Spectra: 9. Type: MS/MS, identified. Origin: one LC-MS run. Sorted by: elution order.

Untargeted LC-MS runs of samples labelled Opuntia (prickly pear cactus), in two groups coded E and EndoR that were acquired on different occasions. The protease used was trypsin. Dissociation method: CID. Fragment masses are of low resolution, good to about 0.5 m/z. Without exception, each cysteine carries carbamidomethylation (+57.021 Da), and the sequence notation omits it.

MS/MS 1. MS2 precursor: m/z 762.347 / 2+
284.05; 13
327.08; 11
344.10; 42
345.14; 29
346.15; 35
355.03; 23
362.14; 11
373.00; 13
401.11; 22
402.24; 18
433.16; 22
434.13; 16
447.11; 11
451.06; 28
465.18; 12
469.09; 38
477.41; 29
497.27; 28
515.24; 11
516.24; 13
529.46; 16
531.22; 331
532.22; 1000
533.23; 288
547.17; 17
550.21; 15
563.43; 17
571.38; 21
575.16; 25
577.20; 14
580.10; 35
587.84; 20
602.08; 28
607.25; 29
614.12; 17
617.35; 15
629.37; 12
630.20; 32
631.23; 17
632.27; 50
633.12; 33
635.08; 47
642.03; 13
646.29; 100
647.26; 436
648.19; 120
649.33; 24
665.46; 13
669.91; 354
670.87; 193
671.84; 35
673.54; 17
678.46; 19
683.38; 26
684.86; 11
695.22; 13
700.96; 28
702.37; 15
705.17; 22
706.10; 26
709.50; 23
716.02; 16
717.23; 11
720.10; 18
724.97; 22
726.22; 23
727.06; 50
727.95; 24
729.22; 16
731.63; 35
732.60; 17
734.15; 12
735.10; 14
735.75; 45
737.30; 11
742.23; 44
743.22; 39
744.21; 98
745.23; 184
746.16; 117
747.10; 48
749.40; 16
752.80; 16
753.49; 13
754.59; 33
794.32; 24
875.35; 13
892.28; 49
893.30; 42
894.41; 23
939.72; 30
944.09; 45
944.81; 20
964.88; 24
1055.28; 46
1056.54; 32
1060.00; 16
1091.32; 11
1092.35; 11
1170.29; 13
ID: GGAPADYQPSFSGGGR
Confidence: 99%
Precursor neutral mass: 1522.679 Da; Order not shown by the fragments: G1-A3, P4-D6, Q8-S10, G13-R16
Assigned peaks: 346.15 = y4, 433.16 = y5, 451.06 = b6-H2O, 469.09 = b6, 580.10 = y6, 632.27 = b7, 669.91 = y13^2, 742.23 = b8-H2O, 892.28 = y9, 1055.28 = y10

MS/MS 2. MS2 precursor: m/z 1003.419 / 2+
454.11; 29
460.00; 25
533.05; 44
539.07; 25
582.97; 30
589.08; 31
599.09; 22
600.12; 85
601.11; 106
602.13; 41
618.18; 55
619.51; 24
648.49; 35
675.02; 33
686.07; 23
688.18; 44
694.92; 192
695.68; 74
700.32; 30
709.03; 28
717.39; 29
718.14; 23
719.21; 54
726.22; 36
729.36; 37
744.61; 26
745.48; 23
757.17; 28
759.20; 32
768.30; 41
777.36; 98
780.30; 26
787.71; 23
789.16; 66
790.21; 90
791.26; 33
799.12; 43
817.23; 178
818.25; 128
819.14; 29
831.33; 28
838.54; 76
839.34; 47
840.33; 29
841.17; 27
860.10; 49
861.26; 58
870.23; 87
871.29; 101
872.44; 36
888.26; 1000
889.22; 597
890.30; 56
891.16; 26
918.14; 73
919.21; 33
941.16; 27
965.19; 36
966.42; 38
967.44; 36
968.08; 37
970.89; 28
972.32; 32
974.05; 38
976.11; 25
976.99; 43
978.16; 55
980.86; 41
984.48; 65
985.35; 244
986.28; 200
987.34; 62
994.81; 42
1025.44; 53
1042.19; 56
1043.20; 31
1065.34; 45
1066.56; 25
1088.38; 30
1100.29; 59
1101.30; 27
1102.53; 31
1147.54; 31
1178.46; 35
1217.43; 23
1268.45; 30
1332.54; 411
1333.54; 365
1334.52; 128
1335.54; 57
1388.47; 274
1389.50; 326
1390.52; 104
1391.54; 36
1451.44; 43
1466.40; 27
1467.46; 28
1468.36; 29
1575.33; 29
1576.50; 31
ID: SNTEGEPPEFGAAADGDADR
Confidence: 90%
Precursor neutral mass: 2004.823 Da; Order not shown by the fragments: S1-E6, P7-E9, A14-R20
Assigned peaks: 600.12 = b6-H2O, 601.11 = b6-NH3, 602.13 = b6-NH3 iso1, 618.18 = b6, 694.92 = y14^2, 719.21 = y7, 790.21 = y8, 791.26 = y8 iso1, 861.26 = y9, 941.16 = b9, 1065.34 = y11, 1088.38 = b10, 1388.47 = y14

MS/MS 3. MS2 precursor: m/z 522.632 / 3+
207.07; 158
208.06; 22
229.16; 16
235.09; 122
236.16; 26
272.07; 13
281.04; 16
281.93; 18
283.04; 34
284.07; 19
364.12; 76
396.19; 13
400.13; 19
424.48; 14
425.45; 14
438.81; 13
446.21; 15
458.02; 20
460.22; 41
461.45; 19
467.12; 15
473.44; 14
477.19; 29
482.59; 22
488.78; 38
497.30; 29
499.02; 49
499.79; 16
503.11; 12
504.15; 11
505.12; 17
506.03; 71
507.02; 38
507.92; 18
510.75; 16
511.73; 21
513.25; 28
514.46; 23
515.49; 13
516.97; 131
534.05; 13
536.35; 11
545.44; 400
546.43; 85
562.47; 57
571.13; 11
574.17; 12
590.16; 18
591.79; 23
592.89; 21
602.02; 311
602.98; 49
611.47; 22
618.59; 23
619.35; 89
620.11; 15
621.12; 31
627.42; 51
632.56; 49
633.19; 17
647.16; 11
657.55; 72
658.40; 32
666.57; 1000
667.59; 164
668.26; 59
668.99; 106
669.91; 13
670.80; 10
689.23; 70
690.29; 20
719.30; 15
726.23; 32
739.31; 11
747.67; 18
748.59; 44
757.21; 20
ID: AYELGLATHLPRPK
Confidence: 99%
Precursor neutral mass: 1564.874 Da; Order not shown by the fragments: A1-Y2, G5-L10, P11-K14
Assigned peaks: 207.07 = a2, 235.09 = b2, 364.12 = b3, 477.19 = b4, 497.30 = y4, 545.44 = y10^2, 602.02 = y11^2, 619.35 = a6, 666.57 = y12^2

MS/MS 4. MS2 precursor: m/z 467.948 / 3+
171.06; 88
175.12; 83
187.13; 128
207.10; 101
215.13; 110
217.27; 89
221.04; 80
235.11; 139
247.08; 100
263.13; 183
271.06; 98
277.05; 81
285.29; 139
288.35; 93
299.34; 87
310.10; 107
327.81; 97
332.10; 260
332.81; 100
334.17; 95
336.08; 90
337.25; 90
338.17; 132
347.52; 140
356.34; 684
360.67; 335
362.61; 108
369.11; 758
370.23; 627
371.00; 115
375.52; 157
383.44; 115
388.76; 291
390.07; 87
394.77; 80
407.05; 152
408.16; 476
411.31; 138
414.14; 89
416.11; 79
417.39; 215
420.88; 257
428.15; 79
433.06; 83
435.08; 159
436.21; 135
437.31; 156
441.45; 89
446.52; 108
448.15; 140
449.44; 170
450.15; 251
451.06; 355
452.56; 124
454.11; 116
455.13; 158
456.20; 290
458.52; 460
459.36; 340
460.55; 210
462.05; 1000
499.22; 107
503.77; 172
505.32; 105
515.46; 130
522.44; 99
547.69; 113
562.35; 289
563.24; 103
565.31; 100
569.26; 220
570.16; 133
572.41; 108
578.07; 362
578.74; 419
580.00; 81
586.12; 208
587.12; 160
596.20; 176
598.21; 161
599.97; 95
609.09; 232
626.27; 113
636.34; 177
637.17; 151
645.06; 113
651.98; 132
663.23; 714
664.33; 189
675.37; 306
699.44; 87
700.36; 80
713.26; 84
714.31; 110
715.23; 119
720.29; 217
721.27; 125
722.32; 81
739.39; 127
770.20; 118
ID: LKDVLGITNTSLK
Confidence: 99%
Precursor neutral mass: 1400.822 Da; Order not shown by the fragments: K2-V4, T10-K13
Assigned peaks: 332.10 = y6^2, 388.76 = y7^2, 417.39 = y8^2, 420.88 = b8^2, 428.15 = a4, 448.15 = y4, 456.20 = b4, 462.05 = parent-H2O^3, 562.35 = y5, 563.24 = y5 iso1, 569.26 = b5, 626.27 = b6, 645.06 = y12^2, 663.23 = y6, 664.33 = y6 iso1, 739.39 = b7

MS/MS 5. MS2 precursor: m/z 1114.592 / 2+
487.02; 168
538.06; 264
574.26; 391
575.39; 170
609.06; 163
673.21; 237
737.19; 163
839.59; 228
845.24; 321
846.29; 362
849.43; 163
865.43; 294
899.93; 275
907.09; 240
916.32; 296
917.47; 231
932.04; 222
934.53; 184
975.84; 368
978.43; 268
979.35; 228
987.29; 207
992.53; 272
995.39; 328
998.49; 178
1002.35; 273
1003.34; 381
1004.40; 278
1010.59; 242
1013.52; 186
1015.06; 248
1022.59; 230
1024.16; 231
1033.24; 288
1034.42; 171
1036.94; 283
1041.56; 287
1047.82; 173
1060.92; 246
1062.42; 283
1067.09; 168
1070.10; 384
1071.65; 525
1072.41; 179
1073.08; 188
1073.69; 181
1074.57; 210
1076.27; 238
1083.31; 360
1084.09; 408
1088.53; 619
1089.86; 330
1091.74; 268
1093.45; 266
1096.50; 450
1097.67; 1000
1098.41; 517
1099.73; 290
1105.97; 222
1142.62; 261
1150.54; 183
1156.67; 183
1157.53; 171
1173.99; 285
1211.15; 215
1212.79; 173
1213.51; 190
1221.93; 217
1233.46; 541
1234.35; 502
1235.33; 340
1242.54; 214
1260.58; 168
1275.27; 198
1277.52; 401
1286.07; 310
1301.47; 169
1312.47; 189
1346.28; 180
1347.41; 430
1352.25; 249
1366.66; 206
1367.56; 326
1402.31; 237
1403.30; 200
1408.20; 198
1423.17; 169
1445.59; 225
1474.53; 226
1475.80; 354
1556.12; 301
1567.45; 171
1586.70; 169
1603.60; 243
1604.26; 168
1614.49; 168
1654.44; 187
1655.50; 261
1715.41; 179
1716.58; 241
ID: LANTILQQLDDSAGDVSGLAVK
Confidence: 99%
Precursor neutral mass: 2227.169 Da; Order not shown by the fragments: L1-A2, N3-Q7, Q8-L9, G14-D15, G18-K22
Assigned peaks: 487.02 = y5, 574.26 = y6, 575.39 = y6 iso1, 673.21 = y7, 737.19 = b7-NH3, 845.24 = y9, 916.32 = y10, 978.43 = b9-NH3, 995.39 = b9, 1003.34 = y11, 1004.40 = y11 iso1, 1022.59 = y20^2, 1093.45 = b10-NH3, 1233.46 = y13, 1234.35 = y13 iso1, 1312.47 = b12, 1474.53 = y15

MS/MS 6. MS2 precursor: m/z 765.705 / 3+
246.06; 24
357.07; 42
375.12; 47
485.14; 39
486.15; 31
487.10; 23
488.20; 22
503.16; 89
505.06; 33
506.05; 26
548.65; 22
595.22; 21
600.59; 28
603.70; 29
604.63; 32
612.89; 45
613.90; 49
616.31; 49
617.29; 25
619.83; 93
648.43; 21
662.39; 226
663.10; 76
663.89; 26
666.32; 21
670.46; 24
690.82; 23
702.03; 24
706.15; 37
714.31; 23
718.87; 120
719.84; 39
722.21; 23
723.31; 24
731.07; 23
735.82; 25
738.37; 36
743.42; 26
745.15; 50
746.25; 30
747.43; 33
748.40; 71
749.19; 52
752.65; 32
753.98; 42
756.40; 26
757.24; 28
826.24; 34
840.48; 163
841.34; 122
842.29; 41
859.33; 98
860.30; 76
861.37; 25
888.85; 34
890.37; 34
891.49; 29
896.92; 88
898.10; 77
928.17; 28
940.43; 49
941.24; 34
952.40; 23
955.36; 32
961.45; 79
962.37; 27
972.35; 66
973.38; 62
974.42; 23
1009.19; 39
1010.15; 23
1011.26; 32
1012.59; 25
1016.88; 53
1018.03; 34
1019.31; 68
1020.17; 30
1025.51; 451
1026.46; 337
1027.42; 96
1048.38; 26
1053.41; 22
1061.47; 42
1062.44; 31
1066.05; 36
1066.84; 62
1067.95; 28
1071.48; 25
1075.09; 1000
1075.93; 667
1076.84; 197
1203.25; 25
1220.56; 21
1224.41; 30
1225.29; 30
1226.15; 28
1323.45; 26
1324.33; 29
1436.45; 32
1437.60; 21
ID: LPM(ox)FGCTDASQVLNELQEVK
Confidence: 90%
Precursor neutral mass: 2294.093 Da; Order not shown by the fragments: L1-F4, G5-C6, T7-A9, S10-Q11, N14-E15
Assigned peaks: 246.06 = y2, 375.12 = y3, 503.16 = y4, 505.06 = b4, 616.31 = y5, 617.29 = y5 iso1, 662.39 = b12^2, 718.87 = b13^2, 722.21 = b6, 840.48 = b15^2, 859.33 = y7, 896.92 = b16^2, 972.35 = y8, 1009.19 = b9, 1010.15 = b9 iso1, 1025.51 = b18^2, 1071.48 = y9, 1075.09 = b19^2, 1224.41 = b11, 1323.45 = b12, 1436.45 = b13, 1437.60 = b13 iso1

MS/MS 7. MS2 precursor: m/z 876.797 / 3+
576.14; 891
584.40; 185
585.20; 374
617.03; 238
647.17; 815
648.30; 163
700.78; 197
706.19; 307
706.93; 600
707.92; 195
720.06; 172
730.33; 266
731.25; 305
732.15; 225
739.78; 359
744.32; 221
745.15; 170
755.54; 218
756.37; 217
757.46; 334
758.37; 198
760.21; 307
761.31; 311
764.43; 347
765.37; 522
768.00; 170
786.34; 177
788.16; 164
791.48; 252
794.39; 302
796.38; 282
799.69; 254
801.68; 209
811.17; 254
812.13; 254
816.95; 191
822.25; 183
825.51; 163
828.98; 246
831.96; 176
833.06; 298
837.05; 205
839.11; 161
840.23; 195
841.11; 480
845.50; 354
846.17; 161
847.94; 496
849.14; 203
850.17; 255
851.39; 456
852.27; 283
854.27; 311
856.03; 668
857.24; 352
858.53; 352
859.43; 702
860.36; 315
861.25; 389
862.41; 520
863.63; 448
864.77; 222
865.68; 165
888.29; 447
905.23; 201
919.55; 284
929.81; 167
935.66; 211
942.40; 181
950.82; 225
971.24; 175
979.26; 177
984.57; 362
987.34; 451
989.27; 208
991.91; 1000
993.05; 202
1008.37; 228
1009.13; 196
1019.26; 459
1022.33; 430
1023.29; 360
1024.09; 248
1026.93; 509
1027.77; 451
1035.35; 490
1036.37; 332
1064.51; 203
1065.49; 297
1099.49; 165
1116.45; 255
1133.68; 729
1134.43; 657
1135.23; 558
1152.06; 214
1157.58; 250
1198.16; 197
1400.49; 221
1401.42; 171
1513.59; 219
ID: VLLDGSPESPLEYIQVQIANVESK
Confidence: 90%
Precursor neutral mass: 2627.369 Da; Order not shown by the fragments: V1-L3, D4-S6, P7-L11, E12-Y13, N20-V21, S23-K24
Assigned peaks: 576.14 = y5, 585.20 = b6, 647.17 = y6, 648.30 = y6 iso1, 700.78 = b13^2, 757.46 = b14^2, 760.21 = y7, 761.31 = y13^2, 888.29 = y8, 987.34 = y9, 991.91 = b18^2, 1022.33 = y18^2, 1026.93 = b19^2, 1133.68 = b21^2, 1152.06 = y21^2, 1198.16 = b22^2, 1400.49 = b13, 1401.42 = b13 iso1, 1513.59 = b14

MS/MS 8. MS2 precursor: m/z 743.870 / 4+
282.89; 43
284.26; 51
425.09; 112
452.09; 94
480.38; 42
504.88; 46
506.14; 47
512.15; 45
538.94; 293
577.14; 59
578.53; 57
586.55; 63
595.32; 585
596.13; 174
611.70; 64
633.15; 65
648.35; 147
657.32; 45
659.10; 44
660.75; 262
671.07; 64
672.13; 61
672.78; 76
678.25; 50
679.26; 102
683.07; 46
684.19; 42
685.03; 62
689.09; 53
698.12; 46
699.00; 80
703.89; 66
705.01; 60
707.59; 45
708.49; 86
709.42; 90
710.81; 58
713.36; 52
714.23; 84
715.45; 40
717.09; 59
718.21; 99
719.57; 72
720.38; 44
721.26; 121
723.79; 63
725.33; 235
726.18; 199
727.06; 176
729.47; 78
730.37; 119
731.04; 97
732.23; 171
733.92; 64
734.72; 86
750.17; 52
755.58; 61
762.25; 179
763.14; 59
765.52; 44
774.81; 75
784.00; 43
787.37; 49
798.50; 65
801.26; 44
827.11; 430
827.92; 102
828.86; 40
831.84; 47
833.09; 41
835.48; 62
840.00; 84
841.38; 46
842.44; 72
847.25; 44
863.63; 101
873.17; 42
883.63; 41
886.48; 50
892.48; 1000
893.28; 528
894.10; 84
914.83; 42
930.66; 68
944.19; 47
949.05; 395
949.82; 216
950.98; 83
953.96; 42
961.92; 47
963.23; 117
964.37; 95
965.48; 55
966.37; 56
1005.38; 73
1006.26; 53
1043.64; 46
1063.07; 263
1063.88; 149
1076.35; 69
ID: HNAEPEAVDLLMEVEDLDLLVEHVDK
Confidence: 90%
Precursor neutral mass: 2971.451 Da; Order not shown by the fragments: H1-E4, P5-E6, A7-V8, V14-E15, D16-K26
Assigned peaks: 425.09 = b8^2, 452.09 = b4, 538.94 = b10^2, 595.32 = b11^2 or y15^3, 648.35 = y11^2, 660.75 = b12^2, 678.25 = b6, 709.42 = y6-NH3 or y18^3, 725.33 = b13^2, 732.23 = b7-NH3, 762.25 = y13^2, 827.11 = y14^2, 892.48 = y15^2, 949.05 = y16^2, 963.23 = b9, 1063.07 = y18^2

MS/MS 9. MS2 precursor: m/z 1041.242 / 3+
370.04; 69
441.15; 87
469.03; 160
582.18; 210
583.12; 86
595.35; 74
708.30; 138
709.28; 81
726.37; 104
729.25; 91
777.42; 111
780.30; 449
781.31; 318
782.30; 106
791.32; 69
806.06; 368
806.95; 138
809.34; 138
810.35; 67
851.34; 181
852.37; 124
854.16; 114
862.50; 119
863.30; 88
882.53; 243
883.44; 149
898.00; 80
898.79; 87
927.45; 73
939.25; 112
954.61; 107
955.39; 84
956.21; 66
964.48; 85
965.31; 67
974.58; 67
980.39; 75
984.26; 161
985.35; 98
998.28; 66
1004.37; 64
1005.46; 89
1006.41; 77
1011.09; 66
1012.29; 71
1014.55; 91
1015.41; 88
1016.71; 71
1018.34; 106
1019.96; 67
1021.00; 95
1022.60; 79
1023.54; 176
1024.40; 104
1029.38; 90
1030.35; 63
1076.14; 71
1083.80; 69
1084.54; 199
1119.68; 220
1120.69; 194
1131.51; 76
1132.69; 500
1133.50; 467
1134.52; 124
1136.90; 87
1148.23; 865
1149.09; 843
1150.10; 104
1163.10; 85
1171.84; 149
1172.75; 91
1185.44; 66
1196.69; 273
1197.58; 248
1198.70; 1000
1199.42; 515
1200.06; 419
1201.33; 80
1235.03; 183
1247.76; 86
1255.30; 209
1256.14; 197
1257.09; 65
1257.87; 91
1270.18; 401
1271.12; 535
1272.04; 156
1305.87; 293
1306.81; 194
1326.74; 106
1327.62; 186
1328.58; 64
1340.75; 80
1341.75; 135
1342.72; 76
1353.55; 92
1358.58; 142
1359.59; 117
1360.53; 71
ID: IVDLATLTGACVIALGPSIAGVFTPHDTLAK
Confidence: 99%
Precursor neutral mass: 3120.704 Da; Order not shown by the fragments: I1-L4, A10-V12, P17-A20, G21-V22, T24-K31
Assigned peaks: 441.15 = b4, 595.35 = b6-H2O, 708.30 = b7-H2O, 709.28 = b7-H2O iso1, 726.37 = b7, 777.42 = y15^2, 806.06 = y16^2, 809.34 = b8-H2O, 810.35 = b8-H2O iso1, 862.50 = y17^2, 882.53 = y8, 883.44 = y8 iso1, 898.00 = y18^2, 927.45 = a10, 954.61 = y19^2, 1029.38 = y9, 1030.35 = y9 iso1, 1119.68 = y22^2, 1148.23 = y23^2, 1185.44 = y11, 1198.70 = y24^2, 1255.30 = y25^2, 1305.87 = y26^2, 1327.62 = b13, 1328.58 = b13 iso1